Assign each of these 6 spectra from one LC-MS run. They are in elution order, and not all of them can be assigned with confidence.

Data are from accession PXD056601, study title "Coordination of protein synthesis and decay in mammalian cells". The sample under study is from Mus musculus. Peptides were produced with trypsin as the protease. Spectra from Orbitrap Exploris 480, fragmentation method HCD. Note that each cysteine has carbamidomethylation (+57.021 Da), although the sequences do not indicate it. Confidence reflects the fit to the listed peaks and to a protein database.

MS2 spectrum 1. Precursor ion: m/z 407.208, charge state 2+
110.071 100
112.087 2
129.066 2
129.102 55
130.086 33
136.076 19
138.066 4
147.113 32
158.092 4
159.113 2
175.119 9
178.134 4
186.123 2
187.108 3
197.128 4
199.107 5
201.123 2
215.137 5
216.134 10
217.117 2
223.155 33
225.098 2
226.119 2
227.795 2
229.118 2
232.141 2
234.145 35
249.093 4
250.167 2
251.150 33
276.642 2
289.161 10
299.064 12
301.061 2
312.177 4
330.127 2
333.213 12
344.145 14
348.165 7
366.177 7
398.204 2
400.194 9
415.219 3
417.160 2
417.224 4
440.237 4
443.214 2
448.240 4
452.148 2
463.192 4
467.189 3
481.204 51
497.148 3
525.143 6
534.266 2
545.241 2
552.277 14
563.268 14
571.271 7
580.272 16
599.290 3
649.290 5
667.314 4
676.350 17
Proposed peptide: HLDDVSK
How sure: 99%
Protein's organism: Mus musculus
Assignments: y1 = 147.113, y2 = 234.145, y3 = 333.213, y4 = 448.240, y5 = 563.268, y6 = 676.350, b2 = 251.150, b3 = 366.177, b4 = 481.204, b5 = 580.272, y1-18 = 129.102, y1-17 = 130.086, y2-18 = 216.134, y2-17 = 217.117, b3-18 = 348.165, b4-18 = 463.192, b6-18 = 649.290, a2 = 223.155, a5 = 552.277, prec-18(2+) = 398.204, internal VS-28 = 159.113, internal VS = 187.108, internal LD-28 = 201.123, internal LD = 229.118, internal DDV = 330.127, internal LDD = 344.145, internal DDVS = 417.160, internal LDDV = 443.214, immonium H = 110.071

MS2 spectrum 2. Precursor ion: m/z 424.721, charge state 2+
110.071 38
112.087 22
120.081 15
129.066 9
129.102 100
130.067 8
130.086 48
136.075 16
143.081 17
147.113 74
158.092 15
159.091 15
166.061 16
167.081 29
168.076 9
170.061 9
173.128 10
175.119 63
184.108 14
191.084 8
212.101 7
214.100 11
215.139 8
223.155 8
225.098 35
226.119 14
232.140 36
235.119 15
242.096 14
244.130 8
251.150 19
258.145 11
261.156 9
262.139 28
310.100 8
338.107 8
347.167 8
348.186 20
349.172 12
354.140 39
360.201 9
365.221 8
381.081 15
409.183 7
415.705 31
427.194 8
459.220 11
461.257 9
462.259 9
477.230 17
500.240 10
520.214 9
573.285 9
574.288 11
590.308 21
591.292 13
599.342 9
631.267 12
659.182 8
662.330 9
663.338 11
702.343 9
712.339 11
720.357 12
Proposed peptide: KEEVSEK
How sure: 90%
Protein's organism: Mus musculus
Assignments: y1 = 147.113, y4 = 462.259, y5 = 591.292, b2 = 258.145, b5 = 573.285, b6 = 702.343, y1-18 = 129.102, y1-17 = 130.086, b4-17(2+) = 235.119

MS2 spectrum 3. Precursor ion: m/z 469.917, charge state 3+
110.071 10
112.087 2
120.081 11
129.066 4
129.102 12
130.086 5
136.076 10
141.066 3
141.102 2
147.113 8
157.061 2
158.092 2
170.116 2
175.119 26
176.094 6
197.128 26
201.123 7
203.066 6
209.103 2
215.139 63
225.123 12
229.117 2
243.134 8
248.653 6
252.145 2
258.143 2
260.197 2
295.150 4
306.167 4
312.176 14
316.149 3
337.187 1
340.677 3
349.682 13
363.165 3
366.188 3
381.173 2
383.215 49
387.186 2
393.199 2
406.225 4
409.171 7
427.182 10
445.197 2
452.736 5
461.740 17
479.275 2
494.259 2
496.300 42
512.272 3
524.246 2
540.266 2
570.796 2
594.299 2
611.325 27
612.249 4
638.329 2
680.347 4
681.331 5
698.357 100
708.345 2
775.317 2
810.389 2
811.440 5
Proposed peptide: VPAPGEFSNHKPK
How sure: 75%
Assignments: y1 = 147.113, y10(2+) = 570.796, b2 = 197.128, b7 = 698.357, y1-18 = 129.102, y1-17 = 130.086, b7-18 = 680.347, immonium H = 110.071, immonium F = 120.081
Probably mixed in: ELSDIAHR, 2+, precursor 470.75. Ions: y1 = 175.119, b2 = 243.134, y2 = 312.176, y3 = 383.215, y4 = 496.300, y5 = 611.325, y7 = 811.440

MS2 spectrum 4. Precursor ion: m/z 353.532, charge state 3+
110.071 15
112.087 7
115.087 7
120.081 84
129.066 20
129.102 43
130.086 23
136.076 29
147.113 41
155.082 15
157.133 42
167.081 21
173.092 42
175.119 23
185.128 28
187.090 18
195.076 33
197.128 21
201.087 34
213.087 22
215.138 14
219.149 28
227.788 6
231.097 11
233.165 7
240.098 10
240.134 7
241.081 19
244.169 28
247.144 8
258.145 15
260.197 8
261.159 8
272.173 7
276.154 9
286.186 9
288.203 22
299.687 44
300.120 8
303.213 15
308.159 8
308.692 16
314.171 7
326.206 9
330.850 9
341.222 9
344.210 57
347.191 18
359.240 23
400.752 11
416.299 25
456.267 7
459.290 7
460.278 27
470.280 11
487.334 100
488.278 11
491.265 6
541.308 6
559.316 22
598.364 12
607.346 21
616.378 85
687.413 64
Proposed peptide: EELAEALRK
How sure: 99%
Protein's organism: Mus musculus
Assignments: y1 = 147.113, y2 = 303.213, y3 = 416.299, y4 = 487.334, y4(2+) = 244.169, y5 = 616.378, y5(2+) = 308.692, y6 = 687.413, y6(2+) = 344.210, y7(2+) = 400.752, y1-18 = 129.102, y1-17 = 130.086, y2-17 = 286.186, y5-18 = 598.364, y5-18(2+) = 299.687, y8-18(2+) = 456.267, b2-18 = 241.081, a2 = 231.097, internal LA-28 = 157.133, internal AE-28 = 173.092, internal LA = 185.128, internal AE = 201.087, internal ELA = 314.171, immonium R-17 = 112.087

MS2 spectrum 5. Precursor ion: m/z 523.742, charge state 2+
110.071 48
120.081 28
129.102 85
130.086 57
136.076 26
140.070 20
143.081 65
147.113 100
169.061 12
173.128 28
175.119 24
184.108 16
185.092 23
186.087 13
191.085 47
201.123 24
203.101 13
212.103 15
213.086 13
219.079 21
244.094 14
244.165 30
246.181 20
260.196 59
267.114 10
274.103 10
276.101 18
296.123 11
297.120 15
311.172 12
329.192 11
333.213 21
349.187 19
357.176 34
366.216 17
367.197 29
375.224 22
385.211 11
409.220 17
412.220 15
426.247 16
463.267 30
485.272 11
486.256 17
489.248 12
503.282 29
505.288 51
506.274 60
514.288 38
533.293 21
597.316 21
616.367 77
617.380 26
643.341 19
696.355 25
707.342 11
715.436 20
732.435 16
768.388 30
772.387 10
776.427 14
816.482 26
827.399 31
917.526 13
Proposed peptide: (+42.01)-MTEADVNPK
How sure: 75%
Other contenders: SMMYSGELK as its M+1 isotope, probability 10%
Assignments under the best match: y1 = 147.113, y2 = 244.165, y6 = 643.341, y7 = 772.387, y1-18 = 129.102, y1-17 = 130.086

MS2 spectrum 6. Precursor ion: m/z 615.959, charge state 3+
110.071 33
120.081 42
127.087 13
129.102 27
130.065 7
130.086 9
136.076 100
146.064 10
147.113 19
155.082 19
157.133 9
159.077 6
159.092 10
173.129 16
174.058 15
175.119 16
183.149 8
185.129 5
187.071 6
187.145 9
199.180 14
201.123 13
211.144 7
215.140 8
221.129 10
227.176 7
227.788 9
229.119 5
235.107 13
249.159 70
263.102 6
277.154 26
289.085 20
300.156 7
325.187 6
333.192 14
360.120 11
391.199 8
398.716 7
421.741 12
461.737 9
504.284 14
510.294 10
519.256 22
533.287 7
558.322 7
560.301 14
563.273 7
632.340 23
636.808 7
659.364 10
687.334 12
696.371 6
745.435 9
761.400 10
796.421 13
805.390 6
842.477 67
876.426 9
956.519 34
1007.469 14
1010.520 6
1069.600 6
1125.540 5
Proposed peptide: (+42.01)-MDALTFDDVHVHFTR
How sure: 99%
Assignments: y1 = 175.119, y4 = 560.301, y5 = 659.364, y6 = 796.421, y6(2+) = 398.716, y8 = 1010.520, y9 = 1125.540, y9(2+) = 563.273, y10(2+) = 636.808, y11(2+) = 687.334, b1 = 174.058, b2 = 289.085, b3 = 360.120, a1 = 146.064, internal DAL = 300.156, immonium H = 110.071, immonium F = 120.081
Probably mixed in: YLNPLLGEWK, 2+, precursor 616.84. Ions: y1 = 147.113, b2 = 277.154, y2 = 333.192, b3 = 391.199, y4 = 519.256, y5 = 632.340, y7 = 842.477, y8 = 956.519, y9 = 1069.600